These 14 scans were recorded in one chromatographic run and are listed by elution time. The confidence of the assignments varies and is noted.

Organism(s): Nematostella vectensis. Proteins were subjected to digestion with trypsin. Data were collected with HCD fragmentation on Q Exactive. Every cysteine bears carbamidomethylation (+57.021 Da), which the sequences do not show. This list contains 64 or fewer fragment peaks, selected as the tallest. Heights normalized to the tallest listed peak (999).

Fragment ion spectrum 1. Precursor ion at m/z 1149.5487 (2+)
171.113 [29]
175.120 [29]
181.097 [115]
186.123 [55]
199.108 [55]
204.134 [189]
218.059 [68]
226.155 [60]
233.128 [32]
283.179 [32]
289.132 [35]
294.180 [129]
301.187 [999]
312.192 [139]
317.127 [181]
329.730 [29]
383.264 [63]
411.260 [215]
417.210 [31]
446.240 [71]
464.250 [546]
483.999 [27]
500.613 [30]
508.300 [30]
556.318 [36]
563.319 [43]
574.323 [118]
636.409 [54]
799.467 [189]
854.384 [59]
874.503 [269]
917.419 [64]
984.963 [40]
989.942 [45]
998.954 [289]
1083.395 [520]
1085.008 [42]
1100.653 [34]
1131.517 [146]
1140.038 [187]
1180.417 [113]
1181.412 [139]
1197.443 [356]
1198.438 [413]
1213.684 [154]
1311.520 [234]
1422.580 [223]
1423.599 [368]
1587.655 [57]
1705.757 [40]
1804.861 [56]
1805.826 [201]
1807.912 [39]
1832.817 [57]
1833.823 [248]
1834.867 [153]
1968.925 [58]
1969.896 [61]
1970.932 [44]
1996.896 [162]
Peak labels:
m/z 171.113: int(PT-CO)
m/z 181.097: int(PT-H2O)
m/z 186.123: y2-H2O
m/z 199.108: int(PT)
m/z 204.134: y2
m/z 218.059: b2
m/z 226.155: int(PK)
m/z 289.132: a3
m/z 294.180: int(PTL-H2O)
m/z 301.187: y3
m/z 312.192: int(PTL)
m/z 317.127: b3
m/z 411.260: int(PTLV)
m/z 417.210: int(VYPG)
m/z 446.240: y4-H2O
m/z 464.250: y4
m/z 563.319: y5
m/z 574.323: int(PTLVY)
m/z 636.409: int(PKPTLV)
m/z 874.503: y8
m/z 989.942: b17-NH3++
m/z 1083.395: b9
m/z 1140.038: prec-NH3++
m/z 1180.417: b10-NH3
m/z 1181.412: b10-NH3 13C
m/z 1197.443: b10
m/z 1198.438: b10 13C
m/z 1213.684: y11
m/z 1422.580: b12
m/z 1832.817: b16
m/z 1833.823: b16 13C
Sequence: CGVCGDRYDNPKPTLVYPGK via the M+2 peak (0.85) or none of these (0.15)
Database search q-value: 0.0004

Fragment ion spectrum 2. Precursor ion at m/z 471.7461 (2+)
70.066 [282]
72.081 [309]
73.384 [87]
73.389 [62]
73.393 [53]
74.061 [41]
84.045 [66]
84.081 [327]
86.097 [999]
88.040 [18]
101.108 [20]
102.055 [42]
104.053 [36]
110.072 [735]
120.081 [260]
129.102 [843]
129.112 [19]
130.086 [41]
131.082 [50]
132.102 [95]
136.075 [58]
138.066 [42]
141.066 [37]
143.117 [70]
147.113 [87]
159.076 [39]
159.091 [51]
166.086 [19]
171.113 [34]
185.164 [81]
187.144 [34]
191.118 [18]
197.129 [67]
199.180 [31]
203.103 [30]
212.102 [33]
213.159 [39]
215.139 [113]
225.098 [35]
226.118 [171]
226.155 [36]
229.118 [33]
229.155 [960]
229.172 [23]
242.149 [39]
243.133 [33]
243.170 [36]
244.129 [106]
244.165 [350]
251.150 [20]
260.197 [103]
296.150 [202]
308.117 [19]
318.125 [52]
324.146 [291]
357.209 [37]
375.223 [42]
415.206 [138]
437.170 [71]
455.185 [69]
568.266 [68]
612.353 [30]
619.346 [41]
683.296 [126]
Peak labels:
m/z 84.081: K-NH3 immonium
m/z 86.097: L/I immonium
m/z 88.040: D immonium
m/z 101.108: K immonium
m/z 104.053: M immonium
m/z 110.072: H immonium
m/z 132.102: y1
m/z 159.091: W immonium
m/z 243.170: y2-NH3
m/z 260.197: y2
m/z 296.150: a2
m/z 324.146: b2
m/z 357.209: y3-H2O
m/z 375.223: y3
m/z 437.170: b3-H2O
m/z 455.185: b3
m/z 568.266: b4
m/z 619.346: y5
m/z 683.296: b5
Sequence: HWMLDKL (0.60) or none of these (0.40)

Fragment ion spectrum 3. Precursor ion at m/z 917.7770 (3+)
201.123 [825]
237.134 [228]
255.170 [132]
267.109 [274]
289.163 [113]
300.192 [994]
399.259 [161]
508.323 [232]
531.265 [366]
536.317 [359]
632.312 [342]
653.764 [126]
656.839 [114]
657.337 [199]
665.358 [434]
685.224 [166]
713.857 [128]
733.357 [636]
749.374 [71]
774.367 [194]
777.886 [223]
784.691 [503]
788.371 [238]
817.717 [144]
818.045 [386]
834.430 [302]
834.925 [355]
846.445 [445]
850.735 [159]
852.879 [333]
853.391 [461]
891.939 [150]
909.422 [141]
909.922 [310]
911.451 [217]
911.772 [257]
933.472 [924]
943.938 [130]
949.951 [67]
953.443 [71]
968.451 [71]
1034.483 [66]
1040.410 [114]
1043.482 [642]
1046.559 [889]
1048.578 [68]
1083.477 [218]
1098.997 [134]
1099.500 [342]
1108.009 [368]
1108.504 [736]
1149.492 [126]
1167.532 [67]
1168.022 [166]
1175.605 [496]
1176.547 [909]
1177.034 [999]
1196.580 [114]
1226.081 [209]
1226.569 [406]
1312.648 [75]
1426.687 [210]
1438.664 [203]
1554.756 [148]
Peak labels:
m/z 201.123: b2
m/z 237.134: int(VH)
m/z 267.109: int(HE)
m/z 289.163: y3
m/z 300.192: b3
m/z 399.259: b4
m/z 508.323: a5
m/z 531.265: y6
m/z 536.317: b5
m/z 632.312: y7
m/z 656.839: y13++
m/z 657.337: y13++ 13C
m/z 665.358: b6
m/z 713.857: y15++
m/z 733.357: y8
m/z 749.374: y16++
m/z 777.886: y17++
m/z 788.371: b16++
m/z 817.717: y25+++
m/z 818.045: y25+++ 13C
m/z 834.430: y18++
m/z 834.925: y18++ 13C
m/z 846.445: y9
m/z 850.735: y26+++
m/z 852.879: b17++
m/z 891.939: y19++
m/z 909.422: b18++
m/z 909.922: b18++ 13C
m/z 911.451: prec-H2O+++
m/z 911.772: prec-NH3+++
m/z 933.472: y10
m/z 943.938: b19-H2O++
m/z 968.451: b9
m/z 1034.483: y22-H2O++
m/z 1043.482: y22++
m/z 1046.559: y11
m/z 1083.477: b10
m/z 1098.997: y23-H2O++
m/z 1099.500: y23-NH3++
m/z 1108.009: y23++
m/z 1108.504: y23++ 13C
m/z 1167.532: y24-H2O++
m/z 1168.022: y24-NH3++
m/z 1175.605: y12
m/z 1176.547: y24++
m/z 1196.580: b11
m/z 1226.081: y25++
m/z 1312.648: y13
m/z 1426.687: y15
m/z 1438.664: b15
m/z 1554.756: y17
Sequence: SLVVHEGMDDLGAGGHELSLTTGNAGGR via the M+1 peak (0.99)
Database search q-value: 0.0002

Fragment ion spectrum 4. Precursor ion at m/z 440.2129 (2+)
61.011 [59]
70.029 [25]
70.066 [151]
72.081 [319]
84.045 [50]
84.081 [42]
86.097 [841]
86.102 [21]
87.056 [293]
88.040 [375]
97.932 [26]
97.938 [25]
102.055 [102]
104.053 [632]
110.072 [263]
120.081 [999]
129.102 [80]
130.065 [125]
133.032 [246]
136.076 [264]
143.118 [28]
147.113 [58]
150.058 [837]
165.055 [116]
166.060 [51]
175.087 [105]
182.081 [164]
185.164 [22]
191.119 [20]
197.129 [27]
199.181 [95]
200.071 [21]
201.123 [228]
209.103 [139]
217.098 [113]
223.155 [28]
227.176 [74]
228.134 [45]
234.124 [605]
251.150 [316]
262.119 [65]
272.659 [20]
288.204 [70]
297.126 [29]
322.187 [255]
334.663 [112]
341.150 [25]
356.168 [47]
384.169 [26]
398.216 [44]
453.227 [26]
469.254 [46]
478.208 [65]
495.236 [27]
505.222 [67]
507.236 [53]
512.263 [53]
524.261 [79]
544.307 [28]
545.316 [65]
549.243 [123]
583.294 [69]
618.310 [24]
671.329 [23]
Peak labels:
m/z 86.097: L/I immonium
m/z 87.056: a1
m/z 104.053: M immonium
m/z 110.072: H immonium
m/z 120.081: F immonium
m/z 150.058: y1
m/z 209.103: int(HA)
m/z 223.155: int(LH-CO)
m/z 234.124: a2
m/z 251.150: int(LH)
m/z 262.119: b2
m/z 297.126: y2
m/z 322.187: int(LHA)
m/z 398.216: int(FLH)
m/z 469.254: int(FLHA)
m/z 495.236: b4-NH3
m/z 505.222: y4
m/z 512.263: b4
m/z 583.294: b5
m/z 618.310: y5
Sequence: NFLHAFM (0.90)
Precursor mass error: +0.4 ppm; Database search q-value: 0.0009

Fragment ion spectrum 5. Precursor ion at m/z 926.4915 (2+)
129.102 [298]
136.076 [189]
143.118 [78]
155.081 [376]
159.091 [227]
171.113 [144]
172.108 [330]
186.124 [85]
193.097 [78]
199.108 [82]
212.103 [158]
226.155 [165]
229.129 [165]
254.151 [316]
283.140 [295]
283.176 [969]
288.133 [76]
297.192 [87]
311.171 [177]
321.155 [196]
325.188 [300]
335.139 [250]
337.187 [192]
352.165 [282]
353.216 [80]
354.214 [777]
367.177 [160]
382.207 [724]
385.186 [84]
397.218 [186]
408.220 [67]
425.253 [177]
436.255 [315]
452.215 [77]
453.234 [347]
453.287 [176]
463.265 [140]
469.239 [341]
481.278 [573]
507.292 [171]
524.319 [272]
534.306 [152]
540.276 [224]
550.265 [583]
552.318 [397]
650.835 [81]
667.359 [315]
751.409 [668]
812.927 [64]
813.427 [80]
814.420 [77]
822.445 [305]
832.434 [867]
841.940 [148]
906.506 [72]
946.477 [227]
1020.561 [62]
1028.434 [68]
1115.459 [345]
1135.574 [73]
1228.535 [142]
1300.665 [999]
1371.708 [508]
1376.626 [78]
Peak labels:
m/z 143.118: a2
m/z 159.091: W immonium
m/z 171.113: b2
m/z 212.103: int(GPG)
m/z 254.151: int(PGV)
m/z 283.140: int(AGPG)
m/z 283.176: int(PGK)
m/z 297.192: a4
m/z 311.171: int(VNP)
m/z 325.188: b4
m/z 352.165: y2
m/z 354.214: a5
m/z 367.177: int(PTW-H2O)
m/z 382.207: b5
m/z 385.186: int(PTW)
m/z 397.218: int(NPGK)
m/z 463.265: b6-H2O
m/z 469.239: int(PTGVN)
m/z 481.278: b6
m/z 524.319: a7
m/z 534.306: b7-H2O
m/z 550.265: y4
m/z 552.318: b7
m/z 650.835: y12++
m/z 667.359: int(PGKPTW)
m/z 812.927: y16++
m/z 813.427: y16++ 13C
m/z 814.420: y7-H2O
m/z 832.434: y7
m/z 906.506: b11
m/z 946.477: y8
m/z 1300.665: y12
m/z 1371.708: y13
Sequence: VAGPGVAPTGVNPGKPTWF (0.99)
Precursor mass error: +0.3 ppm; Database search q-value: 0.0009

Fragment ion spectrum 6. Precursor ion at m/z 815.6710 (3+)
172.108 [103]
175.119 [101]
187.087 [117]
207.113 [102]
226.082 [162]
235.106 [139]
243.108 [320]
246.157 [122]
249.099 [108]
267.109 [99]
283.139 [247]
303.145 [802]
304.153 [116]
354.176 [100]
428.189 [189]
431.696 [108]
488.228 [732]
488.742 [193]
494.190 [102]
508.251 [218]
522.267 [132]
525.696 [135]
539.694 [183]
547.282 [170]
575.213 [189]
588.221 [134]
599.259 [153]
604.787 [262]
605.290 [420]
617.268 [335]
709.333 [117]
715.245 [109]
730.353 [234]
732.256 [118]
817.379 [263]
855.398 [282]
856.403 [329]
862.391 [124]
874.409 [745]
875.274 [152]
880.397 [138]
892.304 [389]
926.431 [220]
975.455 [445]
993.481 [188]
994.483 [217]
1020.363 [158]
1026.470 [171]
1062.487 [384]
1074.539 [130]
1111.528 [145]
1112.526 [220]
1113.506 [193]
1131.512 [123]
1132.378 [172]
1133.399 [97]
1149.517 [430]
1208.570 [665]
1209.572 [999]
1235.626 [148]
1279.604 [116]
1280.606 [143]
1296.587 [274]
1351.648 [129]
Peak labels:
m/z 207.113: int(FS-CO)
m/z 226.082: b2-NH3
m/z 235.106: int(FS)
m/z 243.108: b2
m/z 303.145: y2
m/z 428.189: b4
m/z 488.228: y4
m/z 588.221: b5
m/z 599.259: y5-H2O
m/z 617.268: y5
m/z 715.245: b7-NH3
m/z 730.353: y6
m/z 817.379: y7
m/z 856.403: y8-H2O
m/z 874.409: y8
m/z 875.274: b8-NH3
m/z 892.304: b8
m/z 975.455: y9
m/z 1062.487: y10
m/z 1131.512: y11-H2O
m/z 1149.517: y11
m/z 1296.587: y12
Sequence: NQGQCGSCWAFSSTGSLEGQHF (0.99)
Precursor mass error: +0.1 ppm; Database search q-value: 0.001

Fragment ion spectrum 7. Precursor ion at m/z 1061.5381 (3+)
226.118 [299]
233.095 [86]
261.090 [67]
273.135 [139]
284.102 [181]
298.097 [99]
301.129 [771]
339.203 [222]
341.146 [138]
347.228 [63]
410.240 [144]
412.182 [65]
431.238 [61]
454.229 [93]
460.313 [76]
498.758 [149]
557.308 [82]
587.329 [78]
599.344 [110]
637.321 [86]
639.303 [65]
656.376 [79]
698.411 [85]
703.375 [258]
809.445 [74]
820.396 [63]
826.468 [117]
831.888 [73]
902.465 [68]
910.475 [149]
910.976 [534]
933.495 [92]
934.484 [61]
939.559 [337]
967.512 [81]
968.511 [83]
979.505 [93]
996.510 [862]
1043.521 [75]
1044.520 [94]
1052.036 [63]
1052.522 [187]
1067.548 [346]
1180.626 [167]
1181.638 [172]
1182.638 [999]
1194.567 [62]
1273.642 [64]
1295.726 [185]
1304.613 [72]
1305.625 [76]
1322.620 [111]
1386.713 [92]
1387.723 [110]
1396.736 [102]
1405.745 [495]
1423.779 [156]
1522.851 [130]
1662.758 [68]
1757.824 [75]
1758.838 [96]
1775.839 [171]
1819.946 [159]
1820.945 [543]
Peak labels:
m/z 233.095: a2
m/z 261.090: b2
m/z 339.203: int(LPQ)
m/z 341.146: int(PNE)
m/z 410.240: int(PQLA)
m/z 412.182: int(APQD)
m/z 454.229: int(PNEL)
m/z 498.758: y9++
m/z 557.308: y5
m/z 656.376: y6
m/z 703.375: y13++
m/z 831.888: b14++
m/z 996.510: y9
m/z 1067.548: y10
m/z 1180.626: y11
m/z 1181.638: y11 13C
m/z 1182.638: y11 13C2
m/z 1194.567: b10
m/z 1304.613: b11-H2O
m/z 1305.625: b11-H2O 13C
m/z 1322.620: b11
m/z 1387.723: y13-H2O
m/z 1405.745: y13
m/z 1662.758: b14
m/z 1757.824: b15-H2O
m/z 1758.838: b15-H2O 13C
m/z 1775.839: b15
Sequence: EMEPLGWIHTQPNELPQLAPQDVTTHAK via the M+2 peak (0.90)
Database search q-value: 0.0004

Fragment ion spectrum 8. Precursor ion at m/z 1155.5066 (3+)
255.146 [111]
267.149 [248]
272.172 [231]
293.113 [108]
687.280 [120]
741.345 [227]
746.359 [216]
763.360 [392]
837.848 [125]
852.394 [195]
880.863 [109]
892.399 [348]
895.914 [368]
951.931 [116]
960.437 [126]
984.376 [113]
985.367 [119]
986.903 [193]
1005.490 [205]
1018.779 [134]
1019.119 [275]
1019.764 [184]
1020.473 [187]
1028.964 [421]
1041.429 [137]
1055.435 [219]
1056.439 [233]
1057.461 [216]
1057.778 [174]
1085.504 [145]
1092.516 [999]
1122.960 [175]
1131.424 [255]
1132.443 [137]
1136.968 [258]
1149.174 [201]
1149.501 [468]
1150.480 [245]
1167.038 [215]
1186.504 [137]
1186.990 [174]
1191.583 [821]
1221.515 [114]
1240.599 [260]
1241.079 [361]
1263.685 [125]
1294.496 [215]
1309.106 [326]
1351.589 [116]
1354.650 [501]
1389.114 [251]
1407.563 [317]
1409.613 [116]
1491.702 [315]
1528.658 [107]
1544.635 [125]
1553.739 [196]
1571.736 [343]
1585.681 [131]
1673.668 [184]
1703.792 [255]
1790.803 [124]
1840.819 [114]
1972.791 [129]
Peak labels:
m/z 255.146: y2-NH3
m/z 267.149: a2
m/z 272.172: y2
m/z 687.280: b5
m/z 746.359: y12++
m/z 763.360: y6
m/z 852.394: y14++
m/z 880.863: b13++
m/z 892.399: y7
m/z 895.914: y15++
m/z 951.931: y16-NH3++
m/z 960.437: y16++
m/z 984.376: b7
m/z 986.903: b15++
m/z 1005.490: y8
m/z 1018.779: y24+++
m/z 1019.119: y24+++ 13C
m/z 1028.964: y17++
m/z 1055.435: b16++
m/z 1085.504: y18++
m/z 1092.516: y9
m/z 1131.424: b8
m/z 1136.968: b17++
m/z 1149.174: prec-H2O+++
m/z 1149.501: prec-NH3+++
m/z 1167.038: y19++
m/z 1186.504: b18++
m/z 1191.583: y10
m/z 1221.515: b19-NH3++
m/z 1294.496: b9
m/z 1309.106: y21++
m/z 1354.650: y11
m/z 1389.114: y22++
m/z 1407.563: b10
m/z 1491.702: y12
m/z 1544.635: b11
m/z 1673.668: b12
m/z 1703.792: y14
m/z 1790.803: y15
m/z 1972.791: b15
Sequence: FFDNYCHFYIHESPDHYVSLESCMLPR via the M+1 peak (0.99)
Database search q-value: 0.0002

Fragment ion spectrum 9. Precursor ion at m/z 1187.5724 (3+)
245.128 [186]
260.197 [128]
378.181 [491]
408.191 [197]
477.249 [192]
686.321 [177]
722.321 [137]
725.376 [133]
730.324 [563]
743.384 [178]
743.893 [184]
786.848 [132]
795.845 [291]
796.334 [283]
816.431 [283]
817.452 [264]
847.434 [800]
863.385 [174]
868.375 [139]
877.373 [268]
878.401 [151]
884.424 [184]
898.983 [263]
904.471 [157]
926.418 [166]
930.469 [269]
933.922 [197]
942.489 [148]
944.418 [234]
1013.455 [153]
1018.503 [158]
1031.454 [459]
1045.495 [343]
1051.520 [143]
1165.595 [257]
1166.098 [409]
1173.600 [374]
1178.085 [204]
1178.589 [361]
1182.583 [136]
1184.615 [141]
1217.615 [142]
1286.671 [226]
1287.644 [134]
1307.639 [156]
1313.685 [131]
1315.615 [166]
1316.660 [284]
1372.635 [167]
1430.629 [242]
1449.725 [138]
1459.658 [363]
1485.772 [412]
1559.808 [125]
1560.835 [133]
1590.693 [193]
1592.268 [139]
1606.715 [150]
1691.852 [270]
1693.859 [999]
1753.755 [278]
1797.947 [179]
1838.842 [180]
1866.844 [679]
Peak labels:
m/z 245.128: int(PF)
m/z 378.181: y3
m/z 408.191: int(PFY)
m/z 477.249: y4
m/z 686.321: b6
m/z 725.376: y12++
m/z 730.324: b13++
m/z 786.848: b14-H2O++
m/z 795.845: b14++
m/z 816.431: y7
m/z 847.434: y14++
m/z 868.375: b15-H2O++
m/z 877.373: b15++
m/z 884.424: b8
m/z 930.469: y8
m/z 933.922: b16++
m/z 1045.495: y9
m/z 1173.600: y10
m/z 1286.671: y11
m/z 1315.615: b22++
m/z 1372.635: b23++
m/z 1449.725: y12
m/z 1459.658: b13
m/z 1590.693: b14
m/z 1693.859: y14
m/z 1753.755: b15
m/z 1838.842: a16
m/z 1866.844: b16
Sequence: SQQGERPTPSEFDMYLPFYLKDNPELVCAK via the M+1 peak (0.90)
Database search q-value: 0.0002

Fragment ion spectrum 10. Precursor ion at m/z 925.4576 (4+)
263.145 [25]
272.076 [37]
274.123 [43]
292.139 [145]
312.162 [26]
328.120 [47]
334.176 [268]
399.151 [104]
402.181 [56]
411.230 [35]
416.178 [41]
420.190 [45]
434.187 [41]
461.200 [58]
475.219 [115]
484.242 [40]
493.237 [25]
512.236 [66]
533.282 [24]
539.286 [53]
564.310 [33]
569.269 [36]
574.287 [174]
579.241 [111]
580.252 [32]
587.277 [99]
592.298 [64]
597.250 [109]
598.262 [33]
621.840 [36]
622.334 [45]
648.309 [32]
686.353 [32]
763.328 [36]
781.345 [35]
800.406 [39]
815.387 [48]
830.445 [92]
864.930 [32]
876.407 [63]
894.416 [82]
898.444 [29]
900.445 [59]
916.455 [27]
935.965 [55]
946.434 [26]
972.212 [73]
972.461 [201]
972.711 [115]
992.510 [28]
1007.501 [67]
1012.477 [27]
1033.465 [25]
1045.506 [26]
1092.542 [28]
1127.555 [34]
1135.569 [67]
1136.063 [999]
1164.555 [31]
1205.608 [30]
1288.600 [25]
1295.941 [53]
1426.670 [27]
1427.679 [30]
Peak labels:
m/z 569.269: y5-H2O
m/z 587.277: y5
m/z 686.353: y6
m/z 815.387: y7
m/z 900.445: y33++++
m/z 946.434: y8
m/z 1033.465: y9
Sequence: VAKGGRATIVILDDDYPGLFTFEDASMEVPEADR via the M+1 peak (0.60) or none of these (0.40)

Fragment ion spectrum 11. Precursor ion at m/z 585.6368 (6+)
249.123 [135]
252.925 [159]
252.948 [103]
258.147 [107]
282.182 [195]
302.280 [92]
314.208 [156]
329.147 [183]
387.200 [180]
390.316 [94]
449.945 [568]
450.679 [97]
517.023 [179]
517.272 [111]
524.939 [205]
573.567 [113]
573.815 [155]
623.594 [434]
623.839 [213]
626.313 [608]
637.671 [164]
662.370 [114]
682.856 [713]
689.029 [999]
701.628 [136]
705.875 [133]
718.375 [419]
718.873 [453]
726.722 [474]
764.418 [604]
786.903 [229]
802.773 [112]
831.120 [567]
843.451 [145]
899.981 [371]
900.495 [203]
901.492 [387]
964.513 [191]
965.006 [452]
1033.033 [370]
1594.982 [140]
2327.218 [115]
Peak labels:
m/z 258.147: int(SIG)
m/z 282.182: b3-H2O
m/z 314.208: int(SII)
m/z 329.147: int(NDV)
m/z 387.200: y3
m/z 524.939: y14+++
m/z 626.313: y11++
m/z 682.856: y12++
m/z 689.029: y18+++
m/z 718.375: y13++
m/z 718.873: y13++ 13C
m/z 726.722: y19+++
m/z 764.418: y20+++
m/z 786.903: y14++
m/z 831.120: y22+++
m/z 843.451: y15++
m/z 899.981: y16++
m/z 964.513: y17++
m/z 965.006: y17++ 13C
m/z 1033.033: y18++
Sequence: VSIGDGCNDVSIIIHELLHALGVAHEQSRPDR via the M+1 peak (0.85) or none of these (0.15)
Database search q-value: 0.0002

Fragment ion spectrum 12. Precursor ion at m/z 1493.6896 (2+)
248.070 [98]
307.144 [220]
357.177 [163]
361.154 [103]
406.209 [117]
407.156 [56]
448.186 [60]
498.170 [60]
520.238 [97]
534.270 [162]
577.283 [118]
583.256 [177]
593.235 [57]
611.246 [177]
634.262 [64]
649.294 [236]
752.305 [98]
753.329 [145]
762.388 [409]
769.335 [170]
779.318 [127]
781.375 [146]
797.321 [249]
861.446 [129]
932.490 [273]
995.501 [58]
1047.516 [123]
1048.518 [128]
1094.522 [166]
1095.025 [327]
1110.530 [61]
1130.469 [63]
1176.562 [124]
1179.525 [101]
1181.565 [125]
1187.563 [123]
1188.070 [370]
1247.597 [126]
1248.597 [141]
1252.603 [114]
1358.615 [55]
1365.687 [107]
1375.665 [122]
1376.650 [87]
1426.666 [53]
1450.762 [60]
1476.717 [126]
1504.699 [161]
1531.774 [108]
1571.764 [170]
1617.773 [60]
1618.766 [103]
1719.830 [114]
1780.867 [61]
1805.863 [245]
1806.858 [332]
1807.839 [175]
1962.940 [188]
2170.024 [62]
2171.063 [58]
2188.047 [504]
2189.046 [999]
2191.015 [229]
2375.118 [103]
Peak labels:
m/z 248.070: int(SC)
m/z 307.144: y2
m/z 357.177: int(LDQ)
m/z 361.154: int(SCI)
m/z 406.209: y3
m/z 448.186: int(SSCI)
m/z 498.170: b4
m/z 534.270: y4
m/z 583.256: a5
m/z 593.235: b5-H2O
m/z 611.246: b5
m/z 649.294: y5
m/z 762.388: y6
m/z 769.335: a6
m/z 779.318: b6-H2O
m/z 797.321: b6
m/z 861.446: y7
m/z 932.490: y8
m/z 1047.516: y9
m/z 1048.518: y9 13C
m/z 1094.522: y20++
m/z 1095.025: y20++ 13C
m/z 1176.562: y10
m/z 1179.525: b10
m/z 1187.563: y21++
m/z 1188.070: y21++ 13C
m/z 1247.597: y11
m/z 1248.597: y11 13C
m/z 1358.615: y12-NH3
m/z 1375.665: y12
m/z 1504.699: y13
m/z 1617.773: y14
m/z 1618.766: y14 13C
m/z 1805.863: y16
m/z 1806.858: y16 13C
m/z 2170.024: y20-H2O
m/z 2188.047: y20
m/z 2189.046: y20 13C
Sequence: YSSCIWPEGVSTLEQAEDAVLDQVCK via the M+2 peak (0.98)
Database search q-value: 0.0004

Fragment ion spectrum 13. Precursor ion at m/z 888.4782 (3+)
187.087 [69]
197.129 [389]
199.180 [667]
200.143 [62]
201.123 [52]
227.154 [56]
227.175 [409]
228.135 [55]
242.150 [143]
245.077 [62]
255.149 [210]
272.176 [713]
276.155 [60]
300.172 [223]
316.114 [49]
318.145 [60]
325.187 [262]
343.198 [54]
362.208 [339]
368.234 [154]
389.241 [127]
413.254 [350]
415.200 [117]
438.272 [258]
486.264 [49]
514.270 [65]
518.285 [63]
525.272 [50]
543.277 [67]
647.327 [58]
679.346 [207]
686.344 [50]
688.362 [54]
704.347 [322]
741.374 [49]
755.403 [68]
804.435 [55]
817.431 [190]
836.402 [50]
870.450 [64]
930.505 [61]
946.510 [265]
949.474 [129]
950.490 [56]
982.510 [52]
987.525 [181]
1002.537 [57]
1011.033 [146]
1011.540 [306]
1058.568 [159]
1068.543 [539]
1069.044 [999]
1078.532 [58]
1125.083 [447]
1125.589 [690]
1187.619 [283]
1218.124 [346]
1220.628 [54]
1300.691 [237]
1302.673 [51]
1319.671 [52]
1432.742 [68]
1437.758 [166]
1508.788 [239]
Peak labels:
m/z 199.180: a2
m/z 227.175: b2
m/z 228.135: int(NL)
m/z 242.150: int(AGI)
m/z 245.077: int(DE)
m/z 272.176: int(LW-CO)
m/z 276.155: y2
m/z 300.172: int(LW)
m/z 316.114: int(GEE)
m/z 389.241: y3
m/z 413.254: b3
m/z 415.200: int(WID)
m/z 518.285: y4
m/z 647.327: y5
m/z 686.344: y6-H2O
m/z 704.347: y6
m/z 804.435: y15++
m/z 817.431: y7
m/z 930.505: y8
m/z 946.510: y18++
m/z 987.525: y9
m/z 1011.033: y19++
m/z 1011.540: y19++ 13C
m/z 1058.568: y10
m/z 1068.543: y20++
m/z 1069.044: y20++ 13C
m/z 1125.083: y21++
m/z 1125.589: y21++ 13C
m/z 1187.619: y11
m/z 1218.124: y22++
m/z 1300.691: y12
m/z 1437.758: y13
m/z 1508.788: y14
Sequence: ILWIDEGNLVAHIEAGIIGEELEK via the M+2 peak (0.99)
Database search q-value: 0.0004

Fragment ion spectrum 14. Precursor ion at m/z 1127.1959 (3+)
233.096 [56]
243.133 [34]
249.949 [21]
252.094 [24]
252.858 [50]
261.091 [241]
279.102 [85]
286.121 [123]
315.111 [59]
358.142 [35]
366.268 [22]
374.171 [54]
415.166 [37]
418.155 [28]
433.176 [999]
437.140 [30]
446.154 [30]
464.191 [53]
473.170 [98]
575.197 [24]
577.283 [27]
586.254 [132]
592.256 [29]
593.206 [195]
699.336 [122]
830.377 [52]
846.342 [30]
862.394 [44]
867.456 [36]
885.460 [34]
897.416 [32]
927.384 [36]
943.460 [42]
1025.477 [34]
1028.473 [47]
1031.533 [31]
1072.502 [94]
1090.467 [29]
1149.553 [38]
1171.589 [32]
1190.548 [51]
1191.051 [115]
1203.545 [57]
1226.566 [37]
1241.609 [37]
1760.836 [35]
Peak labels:
m/z 233.096: a2
m/z 243.133: int(EL)
m/z 261.091: b2
m/z 279.102: y2
m/z 286.121: int(PGM)
m/z 315.111: int(CPG)
m/z 358.142: int(PME)
m/z 374.171: b3
m/z 415.166: y4-H2O
m/z 433.176: y4
m/z 446.154: int(CPGM)
m/z 473.170: int(PMED)
m/z 575.197: y5-H2O
m/z 586.254: int(PMEDI)
m/z 593.206: y5
m/z 699.336: int(PMEDIL)
m/z 846.342: b7
m/z 1072.502: b9
m/z 1203.545: b10
Sequence: MELPMEDILMLVEAGIDKATVENLECPGME via the M+2 peak (0.85) or none of these (0.15)
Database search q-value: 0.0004